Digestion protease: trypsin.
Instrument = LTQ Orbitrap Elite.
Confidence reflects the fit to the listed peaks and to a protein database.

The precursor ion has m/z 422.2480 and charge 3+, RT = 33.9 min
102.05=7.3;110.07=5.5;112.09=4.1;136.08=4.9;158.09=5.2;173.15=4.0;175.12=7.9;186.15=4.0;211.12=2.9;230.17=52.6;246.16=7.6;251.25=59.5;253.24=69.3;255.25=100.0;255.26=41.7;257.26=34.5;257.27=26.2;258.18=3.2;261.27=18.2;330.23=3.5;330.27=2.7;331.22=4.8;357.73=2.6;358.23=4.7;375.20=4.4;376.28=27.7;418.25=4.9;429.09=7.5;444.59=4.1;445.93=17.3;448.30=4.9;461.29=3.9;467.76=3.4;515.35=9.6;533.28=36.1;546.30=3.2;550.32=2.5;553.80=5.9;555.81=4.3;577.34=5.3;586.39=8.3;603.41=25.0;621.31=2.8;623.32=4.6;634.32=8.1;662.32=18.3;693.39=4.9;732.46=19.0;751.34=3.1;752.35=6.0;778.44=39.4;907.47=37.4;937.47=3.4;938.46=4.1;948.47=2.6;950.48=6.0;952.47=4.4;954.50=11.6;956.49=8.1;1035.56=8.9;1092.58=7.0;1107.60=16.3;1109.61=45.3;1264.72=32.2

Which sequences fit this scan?
(+229.16)-TSDEARK(+229.16)
Conf.: 0.98

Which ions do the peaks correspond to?
m/z 102.05: Imm-E
m/z 112.09: Imm-R-NH3
m/z 230.17: whole tag
m/z 258.18: y2-NH3++
m/z 331.22: b1
m/z 357.73: y4-H2O++
m/z 376.28: y1
m/z 418.25: b2
m/z 467.76: y6++
m/z 515.35: y2-NH3
m/z 533.28: b3
m/z 586.39: y3-NH3
m/z 603.41: y3
m/z 634.32: a4
m/z 662.32: b4
m/z 732.46: y4
m/z 1264.72: precursor

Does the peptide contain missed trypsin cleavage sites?
Yes: after R6 (1 in all).